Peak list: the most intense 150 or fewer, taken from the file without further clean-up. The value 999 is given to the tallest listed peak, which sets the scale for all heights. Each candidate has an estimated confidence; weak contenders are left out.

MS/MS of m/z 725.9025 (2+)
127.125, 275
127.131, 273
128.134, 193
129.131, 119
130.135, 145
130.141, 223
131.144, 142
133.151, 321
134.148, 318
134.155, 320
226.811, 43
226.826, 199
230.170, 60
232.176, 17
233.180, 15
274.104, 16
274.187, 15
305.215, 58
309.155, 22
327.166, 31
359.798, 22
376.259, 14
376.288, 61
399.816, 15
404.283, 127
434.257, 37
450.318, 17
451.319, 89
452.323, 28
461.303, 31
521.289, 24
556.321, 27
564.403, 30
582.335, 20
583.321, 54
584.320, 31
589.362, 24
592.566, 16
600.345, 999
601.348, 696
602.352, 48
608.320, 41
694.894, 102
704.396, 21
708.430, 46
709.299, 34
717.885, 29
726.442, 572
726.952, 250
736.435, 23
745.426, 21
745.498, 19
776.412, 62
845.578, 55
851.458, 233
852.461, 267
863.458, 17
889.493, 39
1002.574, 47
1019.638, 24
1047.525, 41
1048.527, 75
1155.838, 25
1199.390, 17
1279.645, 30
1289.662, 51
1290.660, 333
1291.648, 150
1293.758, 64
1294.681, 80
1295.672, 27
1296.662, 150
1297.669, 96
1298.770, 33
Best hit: [TMTpro]-VGQFDPQTVR (0.99)
Mods: a TMTpro tag on the N-terminus; Chemical formula: C58[13C]7H104N16[15N]2O19; Precursor error: +0.3 ppm; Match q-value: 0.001; Residues whose order the peaks leave open: P6-T8, V9-R10
Assigned peaks: 127.125 [reporter], 127.131 [reporter], 128.134 [reporter], 129.131 [reporter], 130.135 [reporter], 130.141 [reporter], 131.144 [reporter], 133.151 [reporter], 134.148 [reporter], 134.155 [reporter], 274.187 [y2], 305.215 [whole tag], 309.155 [internal PQT-H2O], 327.166 [internal PQT], 376.288 [a1], 404.283 [b1], 461.303 [b2], 582.335 [y5-H2O], 583.321 [y5-NH3], 584.320 [y5-NH3 isotope], 589.362 [b3], 600.345 [y5], 601.348 [y5 isotope], 602.352 [y5 2nd isotope], 736.435 [b4], 851.458 [b5], 1047.525 [y9]

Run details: Proteins were digested with trypsin. Source instrument: Orbitrap Fusion Lumos.